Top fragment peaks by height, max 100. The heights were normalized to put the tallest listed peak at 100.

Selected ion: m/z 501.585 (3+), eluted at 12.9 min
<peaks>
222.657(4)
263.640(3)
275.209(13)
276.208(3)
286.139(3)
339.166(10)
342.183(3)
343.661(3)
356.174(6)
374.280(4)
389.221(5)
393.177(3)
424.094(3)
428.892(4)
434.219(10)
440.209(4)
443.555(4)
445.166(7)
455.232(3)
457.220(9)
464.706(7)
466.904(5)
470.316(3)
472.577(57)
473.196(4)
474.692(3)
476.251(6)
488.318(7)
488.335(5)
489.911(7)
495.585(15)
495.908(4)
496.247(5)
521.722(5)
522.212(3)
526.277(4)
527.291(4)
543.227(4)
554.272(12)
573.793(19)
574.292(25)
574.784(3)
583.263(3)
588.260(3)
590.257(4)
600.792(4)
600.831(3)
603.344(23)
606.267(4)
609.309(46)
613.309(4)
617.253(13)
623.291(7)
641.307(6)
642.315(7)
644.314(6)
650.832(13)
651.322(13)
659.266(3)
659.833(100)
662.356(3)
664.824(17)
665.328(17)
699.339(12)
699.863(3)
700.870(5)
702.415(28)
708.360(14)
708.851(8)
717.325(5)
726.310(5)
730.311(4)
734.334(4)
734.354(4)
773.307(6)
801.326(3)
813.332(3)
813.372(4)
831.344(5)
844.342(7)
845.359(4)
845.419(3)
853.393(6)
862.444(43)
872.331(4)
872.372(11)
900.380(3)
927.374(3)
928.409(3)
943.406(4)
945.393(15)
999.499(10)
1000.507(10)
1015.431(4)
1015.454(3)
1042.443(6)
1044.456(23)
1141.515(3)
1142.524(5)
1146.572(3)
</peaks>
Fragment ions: 659.833 [y11 2+], 472.577 [y12 3+], 609.309 [y10 2+], 862.444 [y7], 702.415 [y6], 574.292 [y9 2+ 13C], 603.344 [y5], 573.793 [y9 2+], 495.585 [p-H2O 3+], 708.360 [y12 2+], 275.209 [y2], 651.322 [y11-NH3 2+], 650.832 [y11-H2O 2+], 554.272 [int PTAFH], 339.166 [b4-H2O], 1000.507 [y8 13C], 999.499 [y8], 457.220 [int TAFH], 623.291 [b6-H2O], 445.166 [int FHC[+57.0215]], 488.318 [y4], 356.174 [int AFH], 641.307 [b6], 613.309 [a6], 600.792 [y10-NH3 2+], 606.267 [b11-NH3 2+], 1015.431 [b9], 495.908 [p-NH3 3+], 374.280 [y3], 845.419 [y7-NH3], 286.139 [b3], 801.326 [b7], 1146.572 [y9]
Peptide matches:
#1 SPTAFHC[+57.0215]VDNVKK: 99%
Backbone bonds with an ion: 11 of 12; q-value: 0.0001

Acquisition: The biological source of the sample is Adineta vaga. Experimental condition: material: whole animal soluble protein extract. Proteolysis was carried out with trypsin. Spectrometer: timsTOF Pro.